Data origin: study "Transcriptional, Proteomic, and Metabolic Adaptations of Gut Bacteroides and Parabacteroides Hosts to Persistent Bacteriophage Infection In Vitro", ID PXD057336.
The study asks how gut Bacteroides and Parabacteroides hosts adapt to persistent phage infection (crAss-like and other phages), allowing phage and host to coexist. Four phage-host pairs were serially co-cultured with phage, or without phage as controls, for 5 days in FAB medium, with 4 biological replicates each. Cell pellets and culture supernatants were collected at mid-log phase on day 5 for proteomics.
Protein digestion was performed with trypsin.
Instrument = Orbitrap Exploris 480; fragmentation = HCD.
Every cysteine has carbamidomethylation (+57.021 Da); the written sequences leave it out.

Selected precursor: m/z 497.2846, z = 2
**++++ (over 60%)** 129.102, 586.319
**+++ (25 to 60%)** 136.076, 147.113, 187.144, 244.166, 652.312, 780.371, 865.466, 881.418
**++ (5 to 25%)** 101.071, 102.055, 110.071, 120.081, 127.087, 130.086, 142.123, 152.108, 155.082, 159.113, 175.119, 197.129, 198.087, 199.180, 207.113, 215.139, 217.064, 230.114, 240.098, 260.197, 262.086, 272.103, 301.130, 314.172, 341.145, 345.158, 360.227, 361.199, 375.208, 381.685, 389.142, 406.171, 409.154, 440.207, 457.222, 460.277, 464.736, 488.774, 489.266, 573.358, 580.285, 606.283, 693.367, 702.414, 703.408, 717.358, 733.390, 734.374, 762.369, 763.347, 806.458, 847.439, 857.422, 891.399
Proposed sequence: KYEIAEIK
Match confidence: secure
PTMs: none; Chemical formula: C46H76N10O14; Monoisotopic mass: 992.5542 Da; Precursor error: +0.4 ppm; Share of listed intensity explained: 32%; Bond coverage: 5 of 7; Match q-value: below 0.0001; Precursor neutral mass: 992.555 Da; Order not shown by the fragments: Y2-E3, A5-E6
Annotated peaks: y(1)-H2O 129.102, y(1) 147.113, imm(Y) 136.076, y(7) 865.466, y(1)-NH3 130.086, y(2) 260.197, b(6) 734.374, precursor-NH3++ 488.774, imm(E) 102.055, y(5) 573.358, y(4) 460.277, EIA internal 314.172
Likely also present: M(ox)NFPENVK (2+), giving b(2) 262.086, y(3) 360.227, b(3) 409.154, y(4) 489.266, y(5) 586.319, y(6) 733.390